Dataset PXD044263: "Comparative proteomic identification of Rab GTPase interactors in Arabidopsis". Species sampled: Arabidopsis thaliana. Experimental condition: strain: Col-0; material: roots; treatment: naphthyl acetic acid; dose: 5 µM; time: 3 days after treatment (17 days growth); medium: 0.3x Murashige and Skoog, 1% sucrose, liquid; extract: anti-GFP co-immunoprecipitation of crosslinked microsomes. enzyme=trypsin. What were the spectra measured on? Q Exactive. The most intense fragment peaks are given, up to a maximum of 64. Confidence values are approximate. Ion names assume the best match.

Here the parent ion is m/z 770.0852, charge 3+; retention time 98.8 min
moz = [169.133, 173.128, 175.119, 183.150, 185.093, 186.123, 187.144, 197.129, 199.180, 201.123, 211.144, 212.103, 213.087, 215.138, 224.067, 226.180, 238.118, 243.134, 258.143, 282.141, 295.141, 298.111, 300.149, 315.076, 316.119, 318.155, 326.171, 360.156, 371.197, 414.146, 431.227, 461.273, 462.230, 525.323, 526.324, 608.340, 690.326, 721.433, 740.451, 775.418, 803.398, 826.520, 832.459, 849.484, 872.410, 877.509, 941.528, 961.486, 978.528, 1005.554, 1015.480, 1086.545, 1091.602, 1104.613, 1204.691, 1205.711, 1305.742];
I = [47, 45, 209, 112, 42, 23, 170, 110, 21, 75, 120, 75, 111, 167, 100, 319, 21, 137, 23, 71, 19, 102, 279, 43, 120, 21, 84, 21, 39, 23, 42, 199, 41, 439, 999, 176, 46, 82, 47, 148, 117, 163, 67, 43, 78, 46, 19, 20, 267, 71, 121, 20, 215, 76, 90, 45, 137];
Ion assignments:
461.27,y4+
608.34,y5+ +F
721.43,y6+ +L
849.48,y7+ +Q
978.53,y8+ +E
1091.60,y9+ +I
1204.69,y10+ +L
1305.74,y11+ +T
212.10,b3+ +GPG
803.40,b8+
258.14,y2-H2O+
832.46,y7-NH3+
295.14,b4-H2O+
872.41,b9-H2O+
1086.55,b11-H2O+
Putative IDs:
  GPGTTIEFSITLIEQLFGKEK	secure
Monoisotopic mass: 2307.2362 Da; Precursor mass error: -1.1 ppm; Share of listed intensity explained: 24%; Cleavages seen: 10 of 20; Organism: Arabidopsis thaliana